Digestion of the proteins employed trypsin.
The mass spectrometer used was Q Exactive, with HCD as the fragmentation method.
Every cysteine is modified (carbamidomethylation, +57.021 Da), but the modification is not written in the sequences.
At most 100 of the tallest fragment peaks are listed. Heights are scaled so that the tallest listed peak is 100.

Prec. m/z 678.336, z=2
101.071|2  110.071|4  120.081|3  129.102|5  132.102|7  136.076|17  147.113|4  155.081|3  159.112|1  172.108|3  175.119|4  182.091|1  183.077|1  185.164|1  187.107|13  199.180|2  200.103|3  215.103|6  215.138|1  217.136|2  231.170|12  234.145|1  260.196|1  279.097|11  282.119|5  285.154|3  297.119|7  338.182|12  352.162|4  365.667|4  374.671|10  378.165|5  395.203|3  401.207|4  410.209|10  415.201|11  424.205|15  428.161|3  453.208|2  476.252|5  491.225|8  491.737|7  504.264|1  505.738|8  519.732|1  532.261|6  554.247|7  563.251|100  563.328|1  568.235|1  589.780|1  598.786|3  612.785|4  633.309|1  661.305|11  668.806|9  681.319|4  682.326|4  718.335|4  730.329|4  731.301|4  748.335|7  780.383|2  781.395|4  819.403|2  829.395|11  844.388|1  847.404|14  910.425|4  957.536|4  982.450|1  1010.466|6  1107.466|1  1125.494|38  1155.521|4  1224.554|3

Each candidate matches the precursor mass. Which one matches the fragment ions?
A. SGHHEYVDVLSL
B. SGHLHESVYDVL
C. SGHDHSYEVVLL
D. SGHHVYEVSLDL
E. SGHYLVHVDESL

Answer: B

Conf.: firm, 99%
Fragment assignments:
* 110.07 = immonium H
* 132.10 = y1
* 136.08 = immonium Y
* 159.11 = internal SV-CO
* 187.11 = internal SV
* 215.10 = internal DV
* 231.17 = y2
* 279.10 = internal YD
* 282.12 = b3
* 365.67 = b7-H2O 2+
* 374.67 = b7 2+
* 378.17 = internal VYD
* 395.20 = b4
* 415.20 = b8-H2O 2+
* 424.21 = b8 2+
* 453.21 = internal HESV
* 504.26 = a5
* 505.74 = b9 2+
* 532.26 = b5
* 554.25 = b10-H2O 2+
* 563.25 = b10 2+
* 612.79 = b11 2+
* 633.31 = a6
* 661.31 = b6
* 730.33 = b7-H2O
* 748.34 = b7
* 829.40 = b8-H2O
* 847.40 = b8
* 1010.47 = b9
* 1125.49 = b10
* 1224.55 = b11